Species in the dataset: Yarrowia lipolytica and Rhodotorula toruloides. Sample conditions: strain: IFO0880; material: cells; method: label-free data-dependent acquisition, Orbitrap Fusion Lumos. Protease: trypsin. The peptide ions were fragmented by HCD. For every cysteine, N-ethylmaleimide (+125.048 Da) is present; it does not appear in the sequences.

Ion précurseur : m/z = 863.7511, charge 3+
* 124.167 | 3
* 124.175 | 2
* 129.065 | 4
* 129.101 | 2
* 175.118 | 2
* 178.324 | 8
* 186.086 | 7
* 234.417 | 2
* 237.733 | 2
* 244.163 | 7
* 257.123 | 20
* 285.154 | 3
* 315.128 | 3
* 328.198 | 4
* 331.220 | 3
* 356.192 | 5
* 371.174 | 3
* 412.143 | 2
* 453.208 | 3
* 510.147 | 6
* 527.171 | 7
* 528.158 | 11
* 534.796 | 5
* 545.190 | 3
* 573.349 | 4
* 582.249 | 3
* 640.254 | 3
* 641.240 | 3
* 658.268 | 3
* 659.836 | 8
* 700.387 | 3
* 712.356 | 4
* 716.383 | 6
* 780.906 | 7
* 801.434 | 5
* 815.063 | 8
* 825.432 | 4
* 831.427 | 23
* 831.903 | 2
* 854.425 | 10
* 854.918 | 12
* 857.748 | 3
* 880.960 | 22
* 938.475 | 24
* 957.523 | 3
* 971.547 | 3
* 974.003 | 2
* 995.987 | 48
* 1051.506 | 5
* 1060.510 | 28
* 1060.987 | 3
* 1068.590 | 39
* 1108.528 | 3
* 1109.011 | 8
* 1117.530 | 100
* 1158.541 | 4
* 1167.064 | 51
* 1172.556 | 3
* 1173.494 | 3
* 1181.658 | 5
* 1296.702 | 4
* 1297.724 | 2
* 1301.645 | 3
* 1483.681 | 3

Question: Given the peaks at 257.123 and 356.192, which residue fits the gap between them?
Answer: The interval measures 99.069 and matches valine (V), residue mass 99.068.

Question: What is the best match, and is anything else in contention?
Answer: AGQVNEDDVTELPQEYLDLERR, probability 0.99

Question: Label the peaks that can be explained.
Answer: 175.118 -> y1 +R | 331.220 -> y2 +R | 573.349 -> y4 +LE | 659.836 -> y10(2+) | 716.383 -> y11(2+) +L | 780.906 -> y12(2+) +E | 831.427 -> y13(2+) +T | 880.960 -> y14(2+) +V | 938.475 -> y15(2+) +D | 995.987 -> y16(2+) +D | 1060.510 -> y17(2+) +E | 1117.530 -> y18(2+) +N | 1167.064 -> y19(2+) +V | 129.065 -> b2 +AG | 257.123 -> b3 +Q | 356.192 -> b4 +V | 1301.645 -> y10-17 | 1051.506 -> y17-18(2+) | 1108.528 -> y18-18(2+) | 1109.011 -> y18-17(2+) | 1158.541 -> y19-17(2+) | 453.208 -> b5-17 | 582.249 -> b6-17 | 328.198 -> a4 | 857.748 -> parent-18(3+) | 186.086 -> int GQ | 285.154 -> int GQV

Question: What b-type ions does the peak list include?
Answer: b2, b3 and b4.

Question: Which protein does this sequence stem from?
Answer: Cytoplasmic protein (AAT19DRAFT_16726, A0A2T0A457, Rhodotorula toruloides), residues 73 to 94; number of other genes with the same peptide: 1.